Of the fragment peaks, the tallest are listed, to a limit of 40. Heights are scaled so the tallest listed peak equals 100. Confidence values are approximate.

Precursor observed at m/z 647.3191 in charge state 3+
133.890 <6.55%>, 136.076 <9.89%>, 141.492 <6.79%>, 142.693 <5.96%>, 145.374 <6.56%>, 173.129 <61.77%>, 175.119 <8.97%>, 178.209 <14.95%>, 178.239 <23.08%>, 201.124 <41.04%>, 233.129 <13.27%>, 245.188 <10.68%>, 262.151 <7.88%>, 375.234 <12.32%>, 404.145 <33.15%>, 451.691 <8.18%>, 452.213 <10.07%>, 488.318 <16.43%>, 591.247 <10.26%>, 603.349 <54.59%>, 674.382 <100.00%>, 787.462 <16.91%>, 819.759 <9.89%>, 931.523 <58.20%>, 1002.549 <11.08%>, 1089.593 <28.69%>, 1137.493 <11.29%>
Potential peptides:
  SLETC(+57.02)PYSAGSLADILSR (confidence 0.99)
Modifications: carbamidomethylation on C5
Monoisotopic mass: 1938.9357 Da
Intensity explained: 73%
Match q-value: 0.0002
Protein match: Dynein heavy chain, cytoplasmic (LOC113503403, A0A7E5WLB6)
Organism: Trichoplusia ni
Stretches of unproven order: S1-L2, E3-C5, P6-Y7, G10-S11
Explained peaks: y1 (175.119); y2 (262.151); y3 (375.234); y4 (488.318); y5 (603.349); y6 (674.382); y7 (787.462); y9 (931.523); y10 (1002.549); y11 (1089.593); b2 (201.124); b5 (591.247); a2 (173.129); immonium Y (136.076)

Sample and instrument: Species in the dataset: Spodoptera frugiperda and Trichoplusia ni. Conditions of this sample: strain: High Five; material: cells; extract: tryptic peptides, high pH reversed-phase prefractionated; method: MaxQuant Andromeda peak list, HCD FTMS. Cleaved with trypsin. The software merged each recognised isotope cluster into one peak at charge 1.